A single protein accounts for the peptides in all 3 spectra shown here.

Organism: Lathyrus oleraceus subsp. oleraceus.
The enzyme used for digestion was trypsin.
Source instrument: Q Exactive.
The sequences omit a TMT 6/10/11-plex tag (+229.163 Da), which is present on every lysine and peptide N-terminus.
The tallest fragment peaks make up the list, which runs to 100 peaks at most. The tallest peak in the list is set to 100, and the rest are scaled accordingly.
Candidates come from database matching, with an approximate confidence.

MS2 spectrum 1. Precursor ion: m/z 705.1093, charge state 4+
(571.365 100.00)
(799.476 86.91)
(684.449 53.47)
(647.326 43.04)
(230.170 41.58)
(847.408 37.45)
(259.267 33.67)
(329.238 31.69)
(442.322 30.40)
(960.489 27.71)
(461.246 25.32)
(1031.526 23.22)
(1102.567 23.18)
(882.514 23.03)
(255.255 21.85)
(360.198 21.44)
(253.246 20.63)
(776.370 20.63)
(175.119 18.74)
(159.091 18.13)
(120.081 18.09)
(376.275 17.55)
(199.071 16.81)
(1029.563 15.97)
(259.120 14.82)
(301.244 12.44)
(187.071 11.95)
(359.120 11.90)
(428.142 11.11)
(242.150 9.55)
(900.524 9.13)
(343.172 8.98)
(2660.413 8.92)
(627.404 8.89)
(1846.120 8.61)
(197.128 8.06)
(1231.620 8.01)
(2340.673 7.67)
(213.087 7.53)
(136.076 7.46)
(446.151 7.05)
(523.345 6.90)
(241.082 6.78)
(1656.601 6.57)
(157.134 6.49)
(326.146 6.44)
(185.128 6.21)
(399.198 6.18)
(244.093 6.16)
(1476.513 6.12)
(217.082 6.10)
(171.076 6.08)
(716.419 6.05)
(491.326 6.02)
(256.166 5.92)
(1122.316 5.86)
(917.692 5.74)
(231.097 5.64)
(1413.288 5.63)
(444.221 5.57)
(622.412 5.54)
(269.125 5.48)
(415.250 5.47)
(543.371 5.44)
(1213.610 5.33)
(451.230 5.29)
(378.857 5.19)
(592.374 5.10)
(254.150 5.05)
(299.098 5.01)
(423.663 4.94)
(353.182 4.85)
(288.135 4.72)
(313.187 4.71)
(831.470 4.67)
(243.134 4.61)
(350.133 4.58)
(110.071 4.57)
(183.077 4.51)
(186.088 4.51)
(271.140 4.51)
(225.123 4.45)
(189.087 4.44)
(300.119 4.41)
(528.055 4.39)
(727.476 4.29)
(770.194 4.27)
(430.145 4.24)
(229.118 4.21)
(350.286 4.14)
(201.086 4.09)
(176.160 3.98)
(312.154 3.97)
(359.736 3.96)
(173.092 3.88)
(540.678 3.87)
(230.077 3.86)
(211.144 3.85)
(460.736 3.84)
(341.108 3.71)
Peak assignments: 175.12 y(1), 360.20 y(3), 461.25 y(4), 647.33 y(5), 776.37 y(6), 847.41 y(7), 960.49 y(8), 1031.53 y(9), 1102.57 y(10), 329.24 b(1), 442.32 b(2), 571.37 b(3), 684.45 b(4), 799.48 b(5), 900.52 b(6), 1029.56 b(7), 1231.62 b(9), 343.17 y(3)-NH3, 444.22 y(4)-NH3, 882.51 b(6)-H2O, 1213.61 b(9)-H2O, 301.24 a(1), 543.37 a(3), 157.13 internal AL-CO, 173.09 internal AE-CO, 183.08 internal AE-H2O, 185.13 internal AL, 186.09 internal GQ, 187.07 internal GE, 189.09 internal DT-CO, 199.07 internal DT-H2O, 201.09 internal AE, 213.09 internal TE-H2O, 217.08 internal DT, 225.12 internal LE-H2O, 229.12 internal LD, 230.08 internal DGG, 231.10 internal TE, 242.15 internal IQ, 243.13 internal LE, 244.09 internal GGE, 256.17 internal AAL, 271.14 internal QAA, 288.14 internal WT, 313.19 internal IQA, 359.12 internal DGGE, 159.09 immonium W, 230.17 cleaved tag
Candidate: VLELDTESDGGEIQAALAEWTGQR
Conf.: high

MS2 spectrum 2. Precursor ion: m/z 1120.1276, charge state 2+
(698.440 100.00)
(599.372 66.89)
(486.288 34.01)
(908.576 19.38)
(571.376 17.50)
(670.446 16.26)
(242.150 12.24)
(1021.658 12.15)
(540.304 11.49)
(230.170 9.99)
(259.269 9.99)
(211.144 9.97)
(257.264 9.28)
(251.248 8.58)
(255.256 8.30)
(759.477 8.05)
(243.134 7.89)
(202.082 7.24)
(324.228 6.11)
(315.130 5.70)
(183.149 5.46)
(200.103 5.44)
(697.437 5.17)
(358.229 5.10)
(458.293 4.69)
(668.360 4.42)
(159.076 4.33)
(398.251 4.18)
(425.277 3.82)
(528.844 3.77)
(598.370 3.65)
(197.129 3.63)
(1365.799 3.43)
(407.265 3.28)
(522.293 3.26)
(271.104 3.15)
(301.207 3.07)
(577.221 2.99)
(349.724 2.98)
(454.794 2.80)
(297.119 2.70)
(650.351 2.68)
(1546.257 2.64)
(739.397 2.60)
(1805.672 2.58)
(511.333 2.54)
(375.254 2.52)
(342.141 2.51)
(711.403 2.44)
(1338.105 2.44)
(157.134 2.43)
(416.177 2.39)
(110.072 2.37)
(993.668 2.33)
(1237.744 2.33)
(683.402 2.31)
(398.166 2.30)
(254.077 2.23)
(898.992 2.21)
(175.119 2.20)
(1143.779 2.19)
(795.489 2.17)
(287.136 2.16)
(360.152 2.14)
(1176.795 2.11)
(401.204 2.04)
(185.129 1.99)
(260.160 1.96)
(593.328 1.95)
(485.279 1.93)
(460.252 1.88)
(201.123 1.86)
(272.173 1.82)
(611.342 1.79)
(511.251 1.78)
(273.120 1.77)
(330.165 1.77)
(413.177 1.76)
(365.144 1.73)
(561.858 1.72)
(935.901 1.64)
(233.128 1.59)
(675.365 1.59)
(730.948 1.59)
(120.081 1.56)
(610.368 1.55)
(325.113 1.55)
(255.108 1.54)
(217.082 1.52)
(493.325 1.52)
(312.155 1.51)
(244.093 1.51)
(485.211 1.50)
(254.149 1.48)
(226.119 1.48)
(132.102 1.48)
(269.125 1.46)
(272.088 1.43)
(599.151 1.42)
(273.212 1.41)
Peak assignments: 132.10 y(1), 260.16 y(2), 301.21 b(1), 358.23 b(2), 486.29 b(3), 599.37 b(4), 698.44 b(5), 795.49 b(6), 908.58 b(7), 1021.66 b(8), 1237.74 b(10), 1365.80 b(12), 242.15 y(2)-H2O, 243.13 y(2)-NH3, 401.20 y(4)-NH3, 273.21 a(1), 458.29 a(3), 571.38 a(4), 670.45 a(5), 993.67 a(8), 157.13 internal AI-CO, 159.08 internal AS, 183.15 internal PL-CO, 185.13 internal AI, 197.13 internal VP, 200.10 internal AQ, 202.08 internal SN, 211.14 internal PL, 217.08 internal TD, 244.09 internal DAG, 255.11 internal ASN-H2O, 269.13 internal SAQ-H2O, 273.12 internal ASN, 287.14 internal SAQ, 312.16 internal LTD-H2O, 315.13 internal DAGA, 324.23 internal PLL, 330.17 internal LTD, 360.15 internal ASNS, 425.28 internal PLLT, 540.30 internal PLLTD, 611.34 internal PLLTDA, 230.17 cleaved tag
Candidate: AGQLVPLLTDAGAIASNSAQL
Conf.: high

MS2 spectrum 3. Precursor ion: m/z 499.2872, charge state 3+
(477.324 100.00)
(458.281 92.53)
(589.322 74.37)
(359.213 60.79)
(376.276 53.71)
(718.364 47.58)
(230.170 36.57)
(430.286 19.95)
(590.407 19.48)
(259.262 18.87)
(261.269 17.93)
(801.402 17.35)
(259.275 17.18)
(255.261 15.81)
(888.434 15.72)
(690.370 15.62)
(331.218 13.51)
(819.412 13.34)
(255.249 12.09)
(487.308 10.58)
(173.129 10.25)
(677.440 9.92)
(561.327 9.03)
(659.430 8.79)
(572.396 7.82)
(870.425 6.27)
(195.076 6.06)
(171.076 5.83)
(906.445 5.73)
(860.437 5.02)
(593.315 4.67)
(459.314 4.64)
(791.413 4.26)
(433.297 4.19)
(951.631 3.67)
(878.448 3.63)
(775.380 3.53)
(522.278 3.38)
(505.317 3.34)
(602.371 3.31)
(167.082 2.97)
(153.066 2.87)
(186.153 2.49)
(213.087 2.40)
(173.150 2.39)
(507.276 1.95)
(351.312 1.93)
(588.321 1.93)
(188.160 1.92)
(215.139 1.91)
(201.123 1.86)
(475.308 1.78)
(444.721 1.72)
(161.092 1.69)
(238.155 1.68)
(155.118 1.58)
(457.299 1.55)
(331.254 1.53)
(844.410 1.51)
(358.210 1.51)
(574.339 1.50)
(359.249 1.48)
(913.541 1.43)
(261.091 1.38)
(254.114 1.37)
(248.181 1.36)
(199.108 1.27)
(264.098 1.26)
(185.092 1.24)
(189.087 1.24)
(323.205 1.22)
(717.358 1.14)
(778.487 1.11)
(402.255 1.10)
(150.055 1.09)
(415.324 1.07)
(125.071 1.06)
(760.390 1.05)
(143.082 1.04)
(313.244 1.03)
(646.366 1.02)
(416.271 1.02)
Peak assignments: 376.28 y(1), 477.32 y(2), 590.41 y(3), 677.44 y(4), 778.49 y(5), 359.21 b(1), 458.28 b(2), 589.32 b(3), 718.36 b(4), 819.41 b(5), 906.45 b(6), 359.25 y(1)-NH3, 459.31 y(2)-H2O, 572.40 y(3)-H2O, 659.43 y(4)-H2O, 801.40 b(5)-H2O, 888.43 b(6)-H2O, 331.22 a(1), 430.29 a(2), 561.33 a(3), 690.37 a(4), 791.41 a(5), 878.45 a(6), 161.09 internal TS-CO, 171.08 internal TS-H2O, 173.13 internal SL-CO, 189.09 internal TS, 201.12 internal SL, 215.14 internal LT, 261.09 internal ME, 230.17 cleaved tag
Candidate: EVMETSLTK
Conf.: high

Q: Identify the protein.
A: Glutaredoxin (KIW84_053388, A0A9D5AG68, Pisum sativum).

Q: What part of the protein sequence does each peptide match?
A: EVMETSLTK (15-23), VLELDTESDGGEIQAALAEWTGQR (60-83), AGQLVPLLTDAGAIASNSAQL (107-127).

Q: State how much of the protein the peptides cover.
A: 54/127 residues (43%).